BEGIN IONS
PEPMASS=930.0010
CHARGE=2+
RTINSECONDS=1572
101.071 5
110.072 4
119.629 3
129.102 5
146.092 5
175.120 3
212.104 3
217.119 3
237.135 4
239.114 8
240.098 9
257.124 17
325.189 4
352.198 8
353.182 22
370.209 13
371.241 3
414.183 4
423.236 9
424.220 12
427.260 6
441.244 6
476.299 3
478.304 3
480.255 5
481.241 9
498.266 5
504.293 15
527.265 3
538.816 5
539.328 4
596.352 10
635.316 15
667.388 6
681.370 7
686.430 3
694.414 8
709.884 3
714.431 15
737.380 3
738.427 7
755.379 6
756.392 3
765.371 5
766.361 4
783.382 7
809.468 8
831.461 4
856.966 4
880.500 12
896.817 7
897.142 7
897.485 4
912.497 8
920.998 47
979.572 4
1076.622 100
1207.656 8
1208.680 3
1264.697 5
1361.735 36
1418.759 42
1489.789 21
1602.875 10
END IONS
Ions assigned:
175.12 → y1
371.24 → y3
539.33 → y5
596.35 → y6
667.39 → y7
738.43 → y8
809.47 → y9
880.50 → y10
979.57 → y11
1076.62 → y12
538.82 → y12(2+)
1207.66 → y13
1264.70 → y14
1361.74 → y15
681.37 → y15(2+)
1418.76 → y16
709.88 → y16(2+)
1489.79 → y17
1602.88 → y18
257.12 → b2
370.21 → b3
441.24 → b4
498.27 → b5
783.38 → b8
239.11 → b2-18
240.10 → b2-17
352.20 → b3-18
353.18 → b3-17
423.24 → b4-18
424.22 → b4-17
480.26 → b5-18
481.24 → b5-17
635.32 → b7-17
765.37 → b8-18
766.36 → b8-17
101.07 → a1
921.00 → parent-18(2+)
212.10 → int. GPG
Best hit: QQLAGPGMPVAAAAGPAPVR
Confidence in the match: 99%
Mods: none
Elemental formula: C81H135N25O23S
Calculated mass: 1857.9883 Da
Precursor error: -0.5 ppm
Matched intensity: 79%
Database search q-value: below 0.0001
Protein: Major facilitator superfamily MFS_1 (Amuc_1424, B2UKX3)
Position in protein: 273-292
Species: Akkermansia muciniphila
Residues the ladder does not order: P16-A17, P18-V19

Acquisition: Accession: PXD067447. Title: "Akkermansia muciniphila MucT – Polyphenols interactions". The sample under study is from Akkermansia muciniphila ATCC BAA-835. Recorded for this sample: strain: MucT (ATCC BAA-835); material: cells; medium: basal medium; treatment: vehicle control; time: 12 h. Protease for the digest: trypsin. Peptides were fragmented with HCD and the spectra were recorded on Orbitrap Exploris 480.